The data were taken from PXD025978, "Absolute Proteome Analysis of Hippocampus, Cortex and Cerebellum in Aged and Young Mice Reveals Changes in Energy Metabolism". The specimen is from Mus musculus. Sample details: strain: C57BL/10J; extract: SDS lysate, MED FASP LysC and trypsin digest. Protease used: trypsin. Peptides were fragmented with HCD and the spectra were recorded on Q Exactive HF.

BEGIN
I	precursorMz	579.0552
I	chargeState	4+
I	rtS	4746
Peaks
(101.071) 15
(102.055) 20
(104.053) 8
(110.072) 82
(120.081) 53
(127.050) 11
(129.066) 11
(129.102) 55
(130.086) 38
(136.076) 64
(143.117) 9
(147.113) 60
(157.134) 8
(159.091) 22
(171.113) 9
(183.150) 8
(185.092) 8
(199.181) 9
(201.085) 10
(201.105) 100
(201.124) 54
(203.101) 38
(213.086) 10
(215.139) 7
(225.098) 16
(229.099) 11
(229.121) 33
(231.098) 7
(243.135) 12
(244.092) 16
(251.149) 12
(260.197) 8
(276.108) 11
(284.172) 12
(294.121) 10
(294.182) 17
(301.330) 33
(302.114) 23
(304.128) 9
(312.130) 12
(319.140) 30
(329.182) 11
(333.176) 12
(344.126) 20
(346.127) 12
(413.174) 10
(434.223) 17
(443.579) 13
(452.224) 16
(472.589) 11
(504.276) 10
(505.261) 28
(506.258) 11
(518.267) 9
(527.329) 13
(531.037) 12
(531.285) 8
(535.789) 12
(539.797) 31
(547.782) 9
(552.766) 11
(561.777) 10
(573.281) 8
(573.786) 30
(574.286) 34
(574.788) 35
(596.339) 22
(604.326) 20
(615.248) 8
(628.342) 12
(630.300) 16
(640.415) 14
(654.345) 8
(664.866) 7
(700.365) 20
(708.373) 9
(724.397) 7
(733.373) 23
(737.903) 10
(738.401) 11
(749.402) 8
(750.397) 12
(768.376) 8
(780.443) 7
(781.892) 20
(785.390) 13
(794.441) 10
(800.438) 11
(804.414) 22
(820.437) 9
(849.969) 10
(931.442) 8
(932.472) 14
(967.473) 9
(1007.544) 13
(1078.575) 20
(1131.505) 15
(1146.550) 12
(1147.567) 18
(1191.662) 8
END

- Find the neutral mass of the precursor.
  (m/z − 1.00728) × 4 = 2312.192 Da.

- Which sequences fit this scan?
  SSHTW(+15.99)VALSHIAGLCNRAVFK (fairly confident, 90%)

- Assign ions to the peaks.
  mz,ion
110.072,immonium H
120.081,immonium F
129.102,y1-H2O
130.086,y1-NH3
147.113,y1
159.091,immonium W
294.121,b3-H2O
294.182,y2
312.130,b3
413.174,b4
443.579,y12³⁺
472.589,y13³⁺
504.276,y9²⁺
531.285,y10-NH3²⁺
539.797,y10²⁺
552.766,b10-H2O²⁺
561.777,b10²⁺
574.788,p-NH3⁴⁺
596.339,y11²⁺
615.248,b5
664.866,y12²⁺
708.373,y13²⁺
800.438,y15²⁺
849.969,y16²⁺
967.473,b9-H2O
1007.544,y9
1078.575,y10
1191.662,y11

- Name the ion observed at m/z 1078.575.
  mz=1078.575; ion=y10; description=the last 10 residues (AGLCNRAVFK), charge 1+